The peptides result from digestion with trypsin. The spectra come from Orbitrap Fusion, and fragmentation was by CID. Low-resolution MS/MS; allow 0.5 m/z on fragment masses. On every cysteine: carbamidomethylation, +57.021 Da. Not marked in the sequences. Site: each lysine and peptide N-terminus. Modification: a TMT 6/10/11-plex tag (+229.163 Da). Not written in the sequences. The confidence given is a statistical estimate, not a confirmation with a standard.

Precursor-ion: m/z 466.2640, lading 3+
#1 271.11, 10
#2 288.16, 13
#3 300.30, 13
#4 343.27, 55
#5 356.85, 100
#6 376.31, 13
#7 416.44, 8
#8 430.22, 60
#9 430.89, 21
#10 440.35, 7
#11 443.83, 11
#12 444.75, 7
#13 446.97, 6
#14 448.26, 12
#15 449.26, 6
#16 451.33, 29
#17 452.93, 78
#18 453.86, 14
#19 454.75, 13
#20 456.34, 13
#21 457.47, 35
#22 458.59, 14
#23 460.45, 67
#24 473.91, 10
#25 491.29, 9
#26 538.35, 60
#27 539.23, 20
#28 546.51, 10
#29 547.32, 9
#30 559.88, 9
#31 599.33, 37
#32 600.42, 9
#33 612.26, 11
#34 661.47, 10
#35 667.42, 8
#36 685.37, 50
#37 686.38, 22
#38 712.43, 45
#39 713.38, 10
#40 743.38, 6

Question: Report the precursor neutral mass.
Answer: By the relation M = (m/z − 1.00728) × 3, M is 1395.770 Da.

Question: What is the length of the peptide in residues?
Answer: Its length is 11 residues.

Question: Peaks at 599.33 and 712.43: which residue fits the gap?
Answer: A residue mass of 113.08, that of leucine or isoleucine (L/I), matches the observed gap of 113.10.

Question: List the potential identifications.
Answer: {"SAGPGLFSYIR": "99%"}

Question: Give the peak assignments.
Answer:
y2 288.16
y3 451.33
y4 538.35
y5 685.37
y5++ 343.27
b5 599.33
b5++ 300.30
b6 712.43
b6++ 356.85
b7++ 430.22
b8++ 473.91
y5-H2O 667.42
b9-H2O++ 546.51
precursor-H2O+++ 460.45
y4 isotope 539.23
b5 isotope 600.42
y5 isotope 686.38
b6 isotope 713.38

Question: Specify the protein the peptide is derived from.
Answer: Amino acid transporter heavy chain SLC3A2 (SLC3A2, P08195), residues 545 to 555.

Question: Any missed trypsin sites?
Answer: No site was missed.

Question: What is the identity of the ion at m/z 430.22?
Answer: The ion b7++ gives the peak at m/z 430.22; it corresponds to the first 7 residues (SAGPGLF), charge 2+.

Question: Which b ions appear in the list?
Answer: b5, b6, b7 and b8.